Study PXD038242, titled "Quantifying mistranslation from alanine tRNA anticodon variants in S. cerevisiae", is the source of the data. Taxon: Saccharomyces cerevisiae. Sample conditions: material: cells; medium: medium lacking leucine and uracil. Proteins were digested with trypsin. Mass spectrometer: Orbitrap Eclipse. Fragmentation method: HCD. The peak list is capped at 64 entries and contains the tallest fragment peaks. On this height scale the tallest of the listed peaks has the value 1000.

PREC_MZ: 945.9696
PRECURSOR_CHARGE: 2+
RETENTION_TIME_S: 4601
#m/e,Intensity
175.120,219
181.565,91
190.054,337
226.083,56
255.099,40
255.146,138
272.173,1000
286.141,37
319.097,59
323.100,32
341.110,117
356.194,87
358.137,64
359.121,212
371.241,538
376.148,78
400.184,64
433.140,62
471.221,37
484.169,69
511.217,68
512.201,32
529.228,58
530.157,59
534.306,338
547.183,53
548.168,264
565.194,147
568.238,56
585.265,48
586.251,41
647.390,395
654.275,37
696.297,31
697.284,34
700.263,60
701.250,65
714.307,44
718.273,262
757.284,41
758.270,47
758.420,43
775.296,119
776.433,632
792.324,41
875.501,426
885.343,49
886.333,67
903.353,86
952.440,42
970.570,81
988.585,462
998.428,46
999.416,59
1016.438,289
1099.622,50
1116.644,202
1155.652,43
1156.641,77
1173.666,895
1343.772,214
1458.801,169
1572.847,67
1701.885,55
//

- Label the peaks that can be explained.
  175.120 = y_1; 272.173 = y_2; 371.241 = y_3; 534.306 = y_4; 647.390 = y_5; 776.433 = y_6; 875.501 = y_7; 988.585 = y_8; 1116.644 = y_9; 1173.666 = y_10; 1343.772 = y_11; 1458.801 = y_12; 1572.847 = y_13; 1701.885 = y_14; 190.054 = b_1; 319.097 = b_2; 433.140 = b_3; 548.168 = b_4; 718.273 = b_5; 775.296 = b_6; 903.353 = b_7; 1016.438 = b_8; 255.146 = y_2-NH3; 758.420 = y_6-H2O; 970.570 = y_8-H2O; 1099.622 = y_9-NH3; 1155.652 = y_10-H2O; 1156.641 = y_10-NH3; 255.099 = b_2-CH4SO; 484.169 = b_4-CH4SO; 530.157 = b_4-H2O; 654.275 = b_5-CH4SO; 700.263 = b_5-H2O; 701.250 = b_5-NH3; 757.284 = b_6-H2O; 758.270 = b_6-NH3; 885.343 = b_7-H2O; 886.333 = b_7-NH3; 952.440 = b_8-CH4SO; 998.428 = b_8-H2O; 999.416 = b_8-NH3; 286.141 = int(DK[Acetyl]); 341.110 = int(END-H2O); 356.194 = int(K[Acetyl]GQ); 359.121 = int(END); 400.184 = int(NDK[Acetyl]); 471.221 = int(DK[Acetyl]GQ); 529.228 = int(ENDK[Acetyl])

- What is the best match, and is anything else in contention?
  [Acetyl]-M[Oxidation]ENDK[Acetyl]GQLVELYVPR
Probability correct: 99%

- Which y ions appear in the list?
  y1, y2, y3, y4, y5, y6, y7, y8, y9, y10, y11, y12, y13 and y14.